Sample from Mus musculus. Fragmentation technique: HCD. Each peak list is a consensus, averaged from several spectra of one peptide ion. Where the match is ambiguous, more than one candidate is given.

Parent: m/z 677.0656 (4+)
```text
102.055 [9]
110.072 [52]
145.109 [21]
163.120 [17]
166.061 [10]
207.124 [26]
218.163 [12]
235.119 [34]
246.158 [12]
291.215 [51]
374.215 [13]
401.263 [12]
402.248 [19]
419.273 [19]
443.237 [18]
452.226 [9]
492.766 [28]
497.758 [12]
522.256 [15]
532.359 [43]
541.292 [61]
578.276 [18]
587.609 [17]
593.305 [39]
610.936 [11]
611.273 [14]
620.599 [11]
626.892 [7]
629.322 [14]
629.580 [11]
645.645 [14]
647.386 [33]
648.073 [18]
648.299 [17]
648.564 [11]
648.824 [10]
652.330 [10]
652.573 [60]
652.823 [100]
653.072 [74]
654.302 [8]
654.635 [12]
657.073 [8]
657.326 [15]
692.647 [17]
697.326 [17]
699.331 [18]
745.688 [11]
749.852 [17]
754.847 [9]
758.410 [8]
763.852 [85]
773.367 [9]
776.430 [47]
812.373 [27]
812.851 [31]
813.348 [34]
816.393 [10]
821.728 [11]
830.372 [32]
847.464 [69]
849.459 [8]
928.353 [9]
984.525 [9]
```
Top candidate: [+144.1021]-TQS[+79.9663]SGQDGRPQEEPHAEDLQK[+144.1021]
Posterior probability: 75%
Lower-ranked matches: [+144.1021]-TQSS[+79.9663]GQDGRPQEEPHAEDLQK[+144.1021] - 25%
Organism: Mus musculus
Explained peaks, assuming the first: 102.055 imm(E), 110.072 imm(H), 145.109 cleaved tag, 207.124 PH-CO internal, 218.163 a(1), 235.119 PH internal, 246.158 b(1), 291.215 y(1), 374.215 b(2), 401.263 y(2)-H2O, 402.248 y(2)-NH3, 419.273 y(2), 443.237 b(3)-H3PO4, 492.766 y(7)++, 532.359 y(3), 541.292 y(8)++, 593.305 y(14)+++, 647.386 y(4), 652.573 prec-H3PO4++++, 652.823 prec-H3PO4++++ M+1, 653.072 prec-H3PO4++++ M+2, 699.331 b(12)-H3PO4++, 758.410 y(5)-H2O, 763.852 b(13)-H3PO4++, 776.430 y(5), 812.373 b(14)-H3PO4++, 830.372 b(7)-H3PO4, 847.464 y(6), 928.353 b(7), 984.525 y(7)